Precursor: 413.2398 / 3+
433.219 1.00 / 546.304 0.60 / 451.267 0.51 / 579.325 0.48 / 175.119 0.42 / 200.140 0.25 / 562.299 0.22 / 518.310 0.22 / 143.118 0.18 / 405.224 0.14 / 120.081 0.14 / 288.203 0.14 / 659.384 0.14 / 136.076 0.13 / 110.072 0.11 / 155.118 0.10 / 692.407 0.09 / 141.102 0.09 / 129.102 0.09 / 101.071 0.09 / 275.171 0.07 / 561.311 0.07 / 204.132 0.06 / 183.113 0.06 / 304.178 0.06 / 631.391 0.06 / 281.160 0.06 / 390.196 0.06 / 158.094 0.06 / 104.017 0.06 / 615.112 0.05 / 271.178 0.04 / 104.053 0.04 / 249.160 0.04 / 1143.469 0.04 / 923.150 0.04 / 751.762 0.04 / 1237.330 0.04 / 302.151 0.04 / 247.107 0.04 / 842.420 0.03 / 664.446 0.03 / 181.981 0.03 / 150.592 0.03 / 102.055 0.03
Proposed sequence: RFEILQYIR
Chance of being right: 0.99
Chemical formula: C58H92N16O14; Explained intensity: 73%; Backbone bonds with an ion: 7 of 8; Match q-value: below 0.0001; From protein: Central glycolytic genes regulator (cggR, O32253); Location: 22-30; Organism: Bacillus subtilis; Precursor neutral mass: 1236.698 Da
Fragment matches:
- 175.12: y1
- 288.20: y2
- 451.27: y3
- 579.33: y4
- 692.41: y5
- 304.18: b2
- 433.22: b3
- 546.30: b4
- 659.38: b5
- 158.09: y1-NH3
- 271.18: y2-NH3
- 561.31: y4-H2O
- 562.30: y4-NH3
- 405.22: a3
- 518.31: a4
- 631.39: a5
- 101.07: Q immonium
- 102.06: E immonium
- 120.08: F immonium
- 136.08: Y immonium

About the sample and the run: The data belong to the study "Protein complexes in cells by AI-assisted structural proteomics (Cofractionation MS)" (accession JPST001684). Biological source: Bacillus subtilis subsp. subtilis str. 168. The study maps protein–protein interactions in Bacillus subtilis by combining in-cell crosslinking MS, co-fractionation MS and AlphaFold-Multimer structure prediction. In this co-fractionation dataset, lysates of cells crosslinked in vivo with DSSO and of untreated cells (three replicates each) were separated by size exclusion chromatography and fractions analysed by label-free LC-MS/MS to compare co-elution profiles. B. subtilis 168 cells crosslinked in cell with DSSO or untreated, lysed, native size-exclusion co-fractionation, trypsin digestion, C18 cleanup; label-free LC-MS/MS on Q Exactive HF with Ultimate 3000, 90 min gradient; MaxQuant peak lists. Conditions of this sample: strain: 168. Peptides were generated by digestion with trypsin.